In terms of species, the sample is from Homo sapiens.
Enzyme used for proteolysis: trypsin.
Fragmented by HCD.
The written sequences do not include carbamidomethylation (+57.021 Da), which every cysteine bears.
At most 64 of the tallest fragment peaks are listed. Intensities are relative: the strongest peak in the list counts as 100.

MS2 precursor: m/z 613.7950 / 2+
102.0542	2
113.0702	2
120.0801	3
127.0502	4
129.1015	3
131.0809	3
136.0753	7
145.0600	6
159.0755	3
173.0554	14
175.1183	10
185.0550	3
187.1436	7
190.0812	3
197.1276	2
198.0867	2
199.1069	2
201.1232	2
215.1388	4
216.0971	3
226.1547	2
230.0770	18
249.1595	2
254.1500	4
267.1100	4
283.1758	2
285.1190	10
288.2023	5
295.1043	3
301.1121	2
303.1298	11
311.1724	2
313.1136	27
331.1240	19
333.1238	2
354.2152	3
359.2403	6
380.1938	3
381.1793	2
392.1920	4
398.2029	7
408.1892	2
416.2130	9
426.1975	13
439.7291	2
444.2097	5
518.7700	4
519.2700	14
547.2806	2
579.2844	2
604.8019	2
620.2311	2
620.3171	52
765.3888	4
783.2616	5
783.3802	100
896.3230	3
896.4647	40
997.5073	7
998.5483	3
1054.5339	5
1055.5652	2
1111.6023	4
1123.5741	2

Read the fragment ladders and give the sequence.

A precursor at m/z 613.7950 with charge 2+ means a neutral mass of 1225.575 Da.

y series, read from the C-terminus, beginning at water plus a proton (19.018):
y1 175.1183: +156.1005 = R
y2 288.2023: +113.0840 = L/I
y3 359.2403: +71.0380 = A
y4 519.2700: +160.0297 = C(+57.02)
y5 620.3171: +101.0471 = T
y6 783.3802: +163.0631 = Y
y7 896.4647: +113.0845 = L/I
y8 997.5073: +101.0426 = T
y9 1054.5339: +57.0266 = G
How far from the last y ion to MH+? 172.05 = tentatively D + G, order unknown

b ions, from the N-terminus, starting at a proton (1.007):
b2 173.0554: +172.0481 = tentatively D + G, order unknown
b3 230.0770: +57.0216 = G
b4 331.1240: +101.0470 = T
b5 444.2097: +113.0857 = L/I

What the steps support is (172.0481 Da)GTLYTCALR; they leave the rest open. Any L could be I.

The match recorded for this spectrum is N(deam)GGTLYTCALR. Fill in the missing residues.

172.0481 Da is N(deam)G, whose residues add up to 172.048.
The peptide's calculated mass is 1225.576 Da.

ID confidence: almost certain
Peak labels: 131.0809 = internal-GT-CO, 136.0753 = immonium Y, 145.0600 = a2, 159.0755 = internal-GT, 173.0554 = b2, 175.1183 = y1, 187.1436 = internal-TL-CO, 197.1276 = internal-TL-H2O, 198.0867 = internal-GGT-H2O, 215.1388 = internal-TL, 216.0971 = internal-GGT, 230.0770 = b3, 288.2023 = y2, 303.1298 = a4, 313.1136 = b4-H2O, 331.1240 = b4, 333.1238 = internal-TCA, 359.2403 = y3, 392.1920 = y6 2+, 416.2130 = a5, 426.1975 = b5-H2O, 439.7291 = y7-H2O 2+, 444.2097 = b5, 518.7700 = y9-H2O 2+, 519.2700 = y4, 547.2806 = y10-H2O 2+, 620.3171 = y5, 783.3802 = y6, 896.4647 = y7, 997.5073 = y8, 1054.5339 = y9